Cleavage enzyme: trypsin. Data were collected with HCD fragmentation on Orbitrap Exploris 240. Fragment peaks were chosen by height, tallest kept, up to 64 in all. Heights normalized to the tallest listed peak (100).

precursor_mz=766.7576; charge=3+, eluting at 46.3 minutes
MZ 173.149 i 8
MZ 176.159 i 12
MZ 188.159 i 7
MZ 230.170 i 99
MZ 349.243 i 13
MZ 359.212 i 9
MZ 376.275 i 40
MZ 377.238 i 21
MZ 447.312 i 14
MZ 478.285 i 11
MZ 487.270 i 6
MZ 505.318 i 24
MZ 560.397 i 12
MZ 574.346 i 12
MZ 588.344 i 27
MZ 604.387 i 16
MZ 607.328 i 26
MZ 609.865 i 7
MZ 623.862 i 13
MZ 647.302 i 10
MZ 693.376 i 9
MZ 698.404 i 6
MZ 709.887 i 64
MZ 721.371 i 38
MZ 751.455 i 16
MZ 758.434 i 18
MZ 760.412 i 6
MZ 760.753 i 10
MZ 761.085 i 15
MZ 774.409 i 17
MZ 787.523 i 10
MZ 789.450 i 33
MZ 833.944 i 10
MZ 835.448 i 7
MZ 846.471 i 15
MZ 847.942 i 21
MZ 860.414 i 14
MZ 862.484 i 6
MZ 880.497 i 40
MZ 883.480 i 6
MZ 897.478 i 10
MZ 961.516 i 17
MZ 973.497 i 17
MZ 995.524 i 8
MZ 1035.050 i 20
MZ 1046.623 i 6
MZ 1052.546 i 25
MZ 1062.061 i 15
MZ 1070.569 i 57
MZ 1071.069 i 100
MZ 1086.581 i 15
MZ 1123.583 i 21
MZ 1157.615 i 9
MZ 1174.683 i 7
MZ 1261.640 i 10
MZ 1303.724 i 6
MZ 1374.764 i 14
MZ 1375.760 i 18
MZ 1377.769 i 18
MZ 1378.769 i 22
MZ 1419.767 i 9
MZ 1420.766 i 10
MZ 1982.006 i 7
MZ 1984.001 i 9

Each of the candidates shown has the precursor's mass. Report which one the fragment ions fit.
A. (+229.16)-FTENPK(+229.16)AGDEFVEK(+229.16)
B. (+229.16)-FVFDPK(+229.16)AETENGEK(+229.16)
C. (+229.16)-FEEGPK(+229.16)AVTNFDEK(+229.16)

Answer: A
Match counts for b and y ions: 21 for A, 6 for B and 5 for C.

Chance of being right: 99%
Annotated peaks: {"230.17": "whole tag", "349.24": "a1", "376.28": "y1", "377.24": "b1", "478.29": "b2", "505.32": "y2", "588.34": "b6++", "604.39": "y3", "607.33": "b3", "623.86": "b7++", "693.38": "a4", "698.40": "int ENPK(+229.16)", "709.89": "b9++", "721.37": "b4", "751.46": "y4", "760.75": "p-H2O+++", "761.09": "p-NH3+++", "774.41": "b10++", "789.45": "y10++", "846.47": "y11++", "847.94": "b11++", "862.48": "y5-H2O", "880.50": "y5", "897.48": "b12++", "961.52": "y13++", "995.52": "y6", "1052.55": "y7", "1123.58": "y8"}
Apparently also in the isolation window: (+229.16)-EQC(+57.02)VNLLAK(+229.16) [z=2] - y2 447.31, b2 487.27, y3 560.40, b3 647.30, y5 787.52, b5 860.41, b6 973.50, y7 1046.62, b7 1086.58, b8 1157.62, y8 1174.68